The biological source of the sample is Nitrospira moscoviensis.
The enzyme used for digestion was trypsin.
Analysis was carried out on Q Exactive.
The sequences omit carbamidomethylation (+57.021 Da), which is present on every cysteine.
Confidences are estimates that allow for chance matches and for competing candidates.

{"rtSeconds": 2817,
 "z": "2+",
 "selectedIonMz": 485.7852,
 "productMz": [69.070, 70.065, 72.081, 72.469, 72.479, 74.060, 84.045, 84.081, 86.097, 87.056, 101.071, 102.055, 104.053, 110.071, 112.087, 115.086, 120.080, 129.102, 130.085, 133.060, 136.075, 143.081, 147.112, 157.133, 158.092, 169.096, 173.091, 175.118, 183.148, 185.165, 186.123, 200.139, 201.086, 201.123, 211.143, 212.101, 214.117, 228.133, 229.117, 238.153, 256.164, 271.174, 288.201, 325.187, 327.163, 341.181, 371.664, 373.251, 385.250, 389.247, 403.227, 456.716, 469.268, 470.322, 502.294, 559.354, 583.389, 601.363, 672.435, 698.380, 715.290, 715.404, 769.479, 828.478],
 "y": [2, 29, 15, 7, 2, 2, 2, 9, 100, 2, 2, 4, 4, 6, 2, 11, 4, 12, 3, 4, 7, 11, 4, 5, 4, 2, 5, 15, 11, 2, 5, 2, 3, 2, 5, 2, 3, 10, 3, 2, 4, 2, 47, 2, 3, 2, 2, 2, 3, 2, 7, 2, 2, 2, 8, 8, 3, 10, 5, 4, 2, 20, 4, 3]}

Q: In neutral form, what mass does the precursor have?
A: By the relation M = (m/z − 1.00728) × 2, M is 969.556 Da.

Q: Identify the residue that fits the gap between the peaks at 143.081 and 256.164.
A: The distance between the peaks is 113.083, which fits the residue mass of leucine or isoleucine (L/I), 113.084.

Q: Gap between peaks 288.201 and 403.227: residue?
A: The spacing of 115.026 matches aspartate (D), whose residue mass is 115.027.

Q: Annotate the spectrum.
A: imm. L/I at 86.097, y2 at 288.201, y6 at 715.404, imm. V at 72.081, y1 at 175.118, a2 at 115.086, b2 at 143.081, y5 at 601.363, int(IN) at 228.133, y4 at 502.294, y3 at 403.227, int(NV-CO) at 186.123, y6-NH3 at 698.380, b3 at 256.164, y1-NH3 at 158.092, int(NV) at 214.117, int(DL) at 229.117, imm. R-NH3 at 112.087, y2-NH3 at 271.174, imm. N at 87.056, int(DL-CO) at 201.123, int(IN-CO) at 200.139, b3-H2O at 238.153

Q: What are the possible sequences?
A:
#1 AAINVVDLR | near certain

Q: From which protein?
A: Probable replication restart protein PriA (priA, A0A0K2G6Q3), residues 333 to 341.

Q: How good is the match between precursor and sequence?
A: The calculated m/z comes out at 485.7876, for an error of -5.0 ppm.

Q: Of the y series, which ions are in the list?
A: y1, y2, y3, y4, y5 and y6.

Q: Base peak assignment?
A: Identity of m/z 86.097: imm. L/I - the immonium ion of leucine or isoleucine.